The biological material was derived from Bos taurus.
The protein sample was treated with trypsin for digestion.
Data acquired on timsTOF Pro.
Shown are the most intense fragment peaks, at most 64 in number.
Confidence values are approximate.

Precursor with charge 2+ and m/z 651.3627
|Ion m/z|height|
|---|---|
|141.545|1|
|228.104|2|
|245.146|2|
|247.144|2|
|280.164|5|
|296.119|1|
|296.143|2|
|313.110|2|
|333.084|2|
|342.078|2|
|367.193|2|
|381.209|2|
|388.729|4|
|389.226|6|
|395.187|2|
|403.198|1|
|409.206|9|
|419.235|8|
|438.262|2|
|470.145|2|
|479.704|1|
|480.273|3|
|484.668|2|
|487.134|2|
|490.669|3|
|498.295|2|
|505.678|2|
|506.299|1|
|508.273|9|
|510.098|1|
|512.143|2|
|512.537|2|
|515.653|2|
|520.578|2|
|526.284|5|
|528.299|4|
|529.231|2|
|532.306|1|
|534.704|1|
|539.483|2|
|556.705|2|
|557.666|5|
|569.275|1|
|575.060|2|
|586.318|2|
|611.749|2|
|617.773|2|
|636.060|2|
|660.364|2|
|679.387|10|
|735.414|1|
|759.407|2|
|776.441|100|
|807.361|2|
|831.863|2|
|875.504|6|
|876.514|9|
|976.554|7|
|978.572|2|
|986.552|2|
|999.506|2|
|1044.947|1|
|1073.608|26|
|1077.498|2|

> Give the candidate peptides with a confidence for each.
LDPTVPFLPFR [0.99]

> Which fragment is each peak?
409.206 -> b4-H2O, 419.235 -> y3, 438.262 -> y7^2, 480.273 -> y8-NH3^2, 508.273 -> b5-H2O, 526.284 -> b5, 528.299 -> y9-H2O^2, 679.387 -> y5, 759.407 -> y6-NH3, 776.441 -> y6, 875.504 -> y7, 976.554 -> y8, 1073.608 -> y9

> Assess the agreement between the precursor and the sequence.
Theoretical m/z 651.3663; mass error -5.5 ppm.

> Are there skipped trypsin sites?
Zero missed sites.